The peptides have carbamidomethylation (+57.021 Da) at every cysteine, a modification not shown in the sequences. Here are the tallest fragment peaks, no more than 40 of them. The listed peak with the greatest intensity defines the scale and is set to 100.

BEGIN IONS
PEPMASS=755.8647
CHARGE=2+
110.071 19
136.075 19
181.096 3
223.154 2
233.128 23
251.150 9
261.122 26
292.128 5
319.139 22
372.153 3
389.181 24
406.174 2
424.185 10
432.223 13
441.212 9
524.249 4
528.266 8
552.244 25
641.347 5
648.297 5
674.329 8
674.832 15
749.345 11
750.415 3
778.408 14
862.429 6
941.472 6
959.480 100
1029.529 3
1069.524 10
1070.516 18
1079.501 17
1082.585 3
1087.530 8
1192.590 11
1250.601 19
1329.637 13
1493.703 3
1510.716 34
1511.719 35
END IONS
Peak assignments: y2 +HY (319.139), y3 +L (432.223), y5 +TD (648.297), y6 +T (749.345), y7 +L (862.429), y8 +P (959.480), y9 +Q (1087.530), y10 +Y (1250.601), y11²⁺ +P (674.329), b2 +YP (261.122), b3 +Y (424.185), b4 +Q (552.244), b9 (1079.501), b10 +L (1192.590), b11 +H (1329.637), y8-H2O (941.472), y9-H2O (1069.524), y9-NH3 (1070.516), b3-H2O (406.174), a2 (233.128), a4 (524.249), precursor (1510.716), internal-LH-CO (223.154), internal-LH (251.150), internal-YQ (292.128), internal-PYQ (389.181), internal-PLTTD (528.266), internal-PLTTDL (641.347), imm. H (110.071), imm. Y (136.075), precursor iso1 (1511.719)
Putative IDs:
* YPYQPLTTDLHY	99%
Residues the ladder does not order: T8-D9

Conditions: Sample conditions: organism: Homo sapiens infected with Mycobacterium bovis BCG; strain: THP-1; material: macrophage-like cells (PMA-differentiated); treatment: infection with BCG-GFP; extract: HLA class I-bound peptides (W6/32 immunoprecipitation); fraction: pooled odd HPLC fractions. The peptides were not produced by a protease digestion step. Instrument of acquisition: Orbitrap Fusion Lumos.